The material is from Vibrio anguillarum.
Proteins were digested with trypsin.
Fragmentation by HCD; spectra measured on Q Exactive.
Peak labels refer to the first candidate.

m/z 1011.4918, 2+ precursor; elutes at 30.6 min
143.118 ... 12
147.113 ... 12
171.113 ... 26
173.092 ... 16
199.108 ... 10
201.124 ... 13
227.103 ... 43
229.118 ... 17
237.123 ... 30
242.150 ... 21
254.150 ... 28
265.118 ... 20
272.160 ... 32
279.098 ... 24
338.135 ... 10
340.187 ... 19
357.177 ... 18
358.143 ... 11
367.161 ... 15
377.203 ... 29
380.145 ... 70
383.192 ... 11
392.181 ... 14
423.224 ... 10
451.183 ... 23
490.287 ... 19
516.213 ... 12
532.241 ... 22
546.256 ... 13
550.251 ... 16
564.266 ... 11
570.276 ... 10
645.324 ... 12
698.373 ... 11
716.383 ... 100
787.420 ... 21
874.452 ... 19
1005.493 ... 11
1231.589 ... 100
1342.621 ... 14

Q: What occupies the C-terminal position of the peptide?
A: Lysine [K].

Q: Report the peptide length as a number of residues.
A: A total of 18 residues.

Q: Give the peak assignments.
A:
143.118 a(2)
147.113 y(1)
171.113 b(2)
173.092 internal-AT
199.108 internal-PE-CO
201.124 internal-DL-CO
227.103 internal-PE
229.118 internal-DL
237.123 internal-TY-CO
242.150 internal-LQ
254.150 b(3)-H2O
265.118 internal-TY
272.160 b(3)
279.098 internal-YD
340.187 internal-PEL
357.177 internal-DLQ
358.143 internal-PEM
377.203 y(3)
380.145 internal-TYD
392.181 internal-YDL
451.183 internal-ATYD
490.287 y(4)
516.213 internal-PEMSA
532.241 b(5)-H2O
550.251 b(5)
570.276 internal-PELTE
645.324 b(6)-H2O
698.373 y(6)-H2O
716.383 y(6)
787.420 y(7)
874.452 y(8)
1005.493 y(9)
1231.589 y(11)
1342.621 y(12)-NH3

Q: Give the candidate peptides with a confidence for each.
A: VATYDLQPEMSAPELTEK
P(correct): 0.99
Alternative assignments: none found

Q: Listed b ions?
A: b2, b3 and b5.

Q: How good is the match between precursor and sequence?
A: Since the calculated m/z is 1011.4904, the error works out to +1.3 ppm.

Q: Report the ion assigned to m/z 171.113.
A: You are looking at b(2) at m/z 171.113, which corresponds to the first 2 residues (VA), charge 1+.

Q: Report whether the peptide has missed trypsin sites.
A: No site was missed.